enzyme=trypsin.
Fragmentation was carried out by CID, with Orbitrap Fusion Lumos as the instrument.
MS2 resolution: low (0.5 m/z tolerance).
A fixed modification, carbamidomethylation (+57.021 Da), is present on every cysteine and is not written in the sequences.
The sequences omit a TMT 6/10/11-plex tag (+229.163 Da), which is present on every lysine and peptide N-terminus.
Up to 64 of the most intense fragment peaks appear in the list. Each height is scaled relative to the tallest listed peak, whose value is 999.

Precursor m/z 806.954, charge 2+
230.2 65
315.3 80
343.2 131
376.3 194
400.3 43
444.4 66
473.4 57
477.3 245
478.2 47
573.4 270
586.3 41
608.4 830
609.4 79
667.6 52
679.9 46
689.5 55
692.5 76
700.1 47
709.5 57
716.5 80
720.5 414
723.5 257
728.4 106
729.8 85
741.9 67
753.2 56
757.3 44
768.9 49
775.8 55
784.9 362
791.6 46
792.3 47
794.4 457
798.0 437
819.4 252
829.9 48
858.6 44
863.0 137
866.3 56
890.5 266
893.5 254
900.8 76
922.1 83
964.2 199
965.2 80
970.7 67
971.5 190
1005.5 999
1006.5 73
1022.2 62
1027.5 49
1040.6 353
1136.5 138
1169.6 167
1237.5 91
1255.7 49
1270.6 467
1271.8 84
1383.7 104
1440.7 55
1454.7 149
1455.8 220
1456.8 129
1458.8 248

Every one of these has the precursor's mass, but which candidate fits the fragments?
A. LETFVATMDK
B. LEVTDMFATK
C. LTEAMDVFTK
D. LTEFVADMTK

Answer: D
How many b and y ions does each candidate match? 12 for A, 6 for B, 13 for C and 18 for D.

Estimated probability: 0.99
Annotated peaks: 315.3: a1; 343.2: b1; 376.3: y1; 444.4: b2; 477.3: y2; 478.2: y2 isotope; 573.4: b3; 608.4: y3; 609.4: y3 isotope; 692.5: a4; 720.5: b4; 723.5: y4; 794.4: y5; 798.0: precursor-H2O^2; 819.4: b5; 890.5: b6; 893.5: y6; 1005.5: b7; 1006.5: b7 isotope; 1040.6: y7; 1136.5: b8; 1169.6: y8; 1237.5: b9; 1270.6: y9; 1271.8: y9 isotope